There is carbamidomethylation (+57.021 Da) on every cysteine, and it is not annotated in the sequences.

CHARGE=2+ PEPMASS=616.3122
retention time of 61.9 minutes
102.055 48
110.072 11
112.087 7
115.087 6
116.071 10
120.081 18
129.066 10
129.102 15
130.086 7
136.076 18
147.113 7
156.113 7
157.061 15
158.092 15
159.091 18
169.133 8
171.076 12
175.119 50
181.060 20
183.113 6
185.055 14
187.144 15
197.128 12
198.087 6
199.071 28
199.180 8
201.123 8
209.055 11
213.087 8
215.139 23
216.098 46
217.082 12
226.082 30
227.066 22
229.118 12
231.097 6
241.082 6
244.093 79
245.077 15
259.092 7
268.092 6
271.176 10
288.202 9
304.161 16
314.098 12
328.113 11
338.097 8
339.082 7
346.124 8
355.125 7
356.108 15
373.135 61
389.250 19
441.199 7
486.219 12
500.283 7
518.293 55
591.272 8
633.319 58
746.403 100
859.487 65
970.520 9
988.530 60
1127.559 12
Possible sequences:
#1 NEEILDETLR | 99%
Modifications: none | Molecular formula: C51H86N14O21 | Calculated mass: 1230.6092 Da | Precursor error: +0.5 ppm | Bond coverage: 8 of 9 | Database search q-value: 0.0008 | Order taken from the database: N1-E2
Fragment assignments:
102.055,Imm-E
112.087,Imm-R-NH3
158.092,y1-NH3+
175.119,y1+
187.144,int. TL-CO
197.128,int. TL-H2O
201.123,int. LD-CO
213.087,int. ET-H2O
215.139,int. TL
216.098,a2+
217.082,int. DE-CO
226.082,b2-H2O+
227.066,b2-NH3+
229.118,int. LD
231.097,int. ET
241.082,int. EE-H2O
244.093,b2+
245.077,int. DE
259.092,int. EE
271.176,y2-NH3+
288.202,y2+
328.113,int. DET-H2O
346.124,int. DET
355.125,b3-H2O+
356.108,b3-NH3+
373.135,b3+
389.250,y3+
486.219,b4+
500.283,y4-H2O+
518.293,y4+
633.319,y5+
746.403,y6+
859.487,y7+
970.520,y8-H2O+
988.530,y8+

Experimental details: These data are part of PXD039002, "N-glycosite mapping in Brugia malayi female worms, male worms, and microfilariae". The sample was sourced from Brugia malayi. Experimental condition: material: microfilariae; time: microfilariae; treatment: PNGase F deglycosylation in 18O water; extract: total tryptic peptides (no enrichment). Digestion: trypsin. Instrument: Q Exactive (fragmentation by HCD).